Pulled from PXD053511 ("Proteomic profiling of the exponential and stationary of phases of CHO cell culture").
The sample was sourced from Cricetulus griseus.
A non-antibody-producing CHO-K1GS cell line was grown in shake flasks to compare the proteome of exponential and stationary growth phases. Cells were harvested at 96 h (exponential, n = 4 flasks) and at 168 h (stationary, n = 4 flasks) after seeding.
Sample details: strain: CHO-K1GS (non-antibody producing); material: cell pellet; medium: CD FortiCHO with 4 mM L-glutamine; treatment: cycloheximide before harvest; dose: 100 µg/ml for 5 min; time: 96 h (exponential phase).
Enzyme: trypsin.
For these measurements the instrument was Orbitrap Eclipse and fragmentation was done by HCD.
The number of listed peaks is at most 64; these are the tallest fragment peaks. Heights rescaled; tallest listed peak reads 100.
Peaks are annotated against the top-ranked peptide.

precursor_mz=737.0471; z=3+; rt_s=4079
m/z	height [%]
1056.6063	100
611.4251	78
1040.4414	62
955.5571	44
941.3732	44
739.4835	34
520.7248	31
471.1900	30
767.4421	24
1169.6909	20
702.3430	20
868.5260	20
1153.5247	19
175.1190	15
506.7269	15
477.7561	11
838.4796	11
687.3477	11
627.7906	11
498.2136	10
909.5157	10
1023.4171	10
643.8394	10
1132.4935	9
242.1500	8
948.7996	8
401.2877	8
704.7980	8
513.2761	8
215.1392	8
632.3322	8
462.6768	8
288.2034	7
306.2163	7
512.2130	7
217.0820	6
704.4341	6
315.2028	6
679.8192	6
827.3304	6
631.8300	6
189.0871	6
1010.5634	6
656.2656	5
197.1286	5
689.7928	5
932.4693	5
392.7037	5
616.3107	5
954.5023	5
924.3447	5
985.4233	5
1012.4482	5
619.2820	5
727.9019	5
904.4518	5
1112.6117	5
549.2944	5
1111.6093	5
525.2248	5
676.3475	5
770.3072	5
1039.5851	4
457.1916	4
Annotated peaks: [(175.1190, "y(1)"), (288.2034, "y(2)"), (401.2877, "y(3)"), (611.4251, "y(5)"), (306.2163, "y(5)++"), (739.4835, "y(6)"), (868.5260, "y(7)"), (955.5571, "y(8)"), (1056.6063, "y(9)"), (1169.6909, "y(10)"), (525.2248, "b(4)"), (656.2656, "b(5)"), (770.3072, "b(6)"), (827.3304, "b(7)"), (941.3732, "b(8)"), (471.1900, "b(8)++"), (1040.4414, "b(9)"), (520.7248, "b(9)++"), (1153.5247, "b(10)"), (627.7906, "b(11)++"), (1039.5851, "y(9)-NH3"), (924.3447, "b(8)-NH3"), (462.6768, "b(8)-NH3++"), (1023.4171, "b(9)-NH3"), (512.2130, "b(9)-NH3++"), (619.2820, "b(11)-NH3++"), (1012.4482, "a(9)"), (189.0871, "TS internal"), (197.1286, "IT-H2O internal"), (215.1392, "IT internal"), (217.0820, "SE internal")]
Putative peptide: C[Carbamidomethyl]NLHMNGNVITSEQPILLR
Certainty: near certain
Mods: carbamidomethylation on C1 | Formula: C93H157N29O29S2 | Theoretical neutral mass: 2208.1143 Da | Error: +2.3 ppm | Matched intensity: 70% | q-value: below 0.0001 | Measured neutral mass: 2208.119 Da